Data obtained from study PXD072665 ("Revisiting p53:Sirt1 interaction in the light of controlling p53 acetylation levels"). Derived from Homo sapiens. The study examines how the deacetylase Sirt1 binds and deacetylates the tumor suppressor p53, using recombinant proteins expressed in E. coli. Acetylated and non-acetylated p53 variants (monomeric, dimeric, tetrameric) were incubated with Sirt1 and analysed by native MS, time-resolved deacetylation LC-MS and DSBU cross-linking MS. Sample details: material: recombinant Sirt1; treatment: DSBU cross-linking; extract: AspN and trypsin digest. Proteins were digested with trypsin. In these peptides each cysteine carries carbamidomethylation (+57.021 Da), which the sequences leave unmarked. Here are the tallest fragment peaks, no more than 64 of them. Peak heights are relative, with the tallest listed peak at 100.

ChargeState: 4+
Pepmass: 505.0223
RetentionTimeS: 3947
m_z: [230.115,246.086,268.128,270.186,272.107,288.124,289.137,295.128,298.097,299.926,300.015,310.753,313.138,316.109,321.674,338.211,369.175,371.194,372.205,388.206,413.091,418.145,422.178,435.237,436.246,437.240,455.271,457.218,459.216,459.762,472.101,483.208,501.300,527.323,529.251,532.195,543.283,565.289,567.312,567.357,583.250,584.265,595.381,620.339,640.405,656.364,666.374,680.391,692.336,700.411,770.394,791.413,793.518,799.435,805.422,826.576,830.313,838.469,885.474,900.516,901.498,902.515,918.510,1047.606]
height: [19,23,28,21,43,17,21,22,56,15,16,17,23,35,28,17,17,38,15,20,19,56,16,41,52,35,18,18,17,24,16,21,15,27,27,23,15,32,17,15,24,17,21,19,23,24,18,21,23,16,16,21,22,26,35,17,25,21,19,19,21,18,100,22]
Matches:
1. DINTIEDAVKLLQECKK	0.90
Modifications: only the fixed ones | Chemical formula: C86H149N23O30S | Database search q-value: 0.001 | Protein's organism: Homo sapiens | Observed mass: 2016.060 Da
Fragment assignments: 435.237 (y3) | 459.762 (y7++) | 666.374 (y11++) | 692.336 (y5) | 805.422 (y6) | 901.498 (y7-NH3) | 918.510 (y7)